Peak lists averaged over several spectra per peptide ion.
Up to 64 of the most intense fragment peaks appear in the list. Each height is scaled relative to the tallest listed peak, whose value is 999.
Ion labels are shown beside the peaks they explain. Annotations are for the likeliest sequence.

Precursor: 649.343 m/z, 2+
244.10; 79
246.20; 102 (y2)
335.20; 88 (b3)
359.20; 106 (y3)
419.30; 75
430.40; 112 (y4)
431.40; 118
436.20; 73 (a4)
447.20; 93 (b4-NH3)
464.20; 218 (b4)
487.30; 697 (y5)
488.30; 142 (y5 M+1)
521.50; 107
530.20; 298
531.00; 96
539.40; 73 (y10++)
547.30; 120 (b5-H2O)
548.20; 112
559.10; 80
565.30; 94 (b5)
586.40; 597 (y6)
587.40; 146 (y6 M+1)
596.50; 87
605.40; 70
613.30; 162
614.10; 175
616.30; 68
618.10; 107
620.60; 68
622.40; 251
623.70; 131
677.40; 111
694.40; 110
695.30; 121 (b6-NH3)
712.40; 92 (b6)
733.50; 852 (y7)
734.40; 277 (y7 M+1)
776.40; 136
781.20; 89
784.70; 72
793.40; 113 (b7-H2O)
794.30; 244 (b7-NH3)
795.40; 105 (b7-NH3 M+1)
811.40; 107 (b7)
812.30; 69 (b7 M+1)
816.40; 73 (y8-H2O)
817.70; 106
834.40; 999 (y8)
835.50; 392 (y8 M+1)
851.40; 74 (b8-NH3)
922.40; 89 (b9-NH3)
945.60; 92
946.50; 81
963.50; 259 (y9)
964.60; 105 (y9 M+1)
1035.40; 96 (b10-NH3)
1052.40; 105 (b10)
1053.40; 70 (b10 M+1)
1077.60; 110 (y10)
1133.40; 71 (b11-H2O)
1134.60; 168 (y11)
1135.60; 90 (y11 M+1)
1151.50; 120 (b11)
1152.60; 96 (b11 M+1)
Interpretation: YGNETFVGAIVK
Estimated confidence: high, 99%
Lower-ranked matches: nothing close
Modifications: none | Molecular formula: C60H92N14O18 | Theoretical neutral mass: 1296.6714 Da | Share of listed intensity explained: 72% | From protein: Imidazole glycerol phosphate synthase hisHF (his4, O94303) | Species: Schizosaccharomyces pombe | Residues whose order the peaks leave open: none

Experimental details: Organism of origin: Schizosaccharomyces pombe. The experiment used CID for fragmentation. MS2 resolution: low (0.5 m/z tolerance).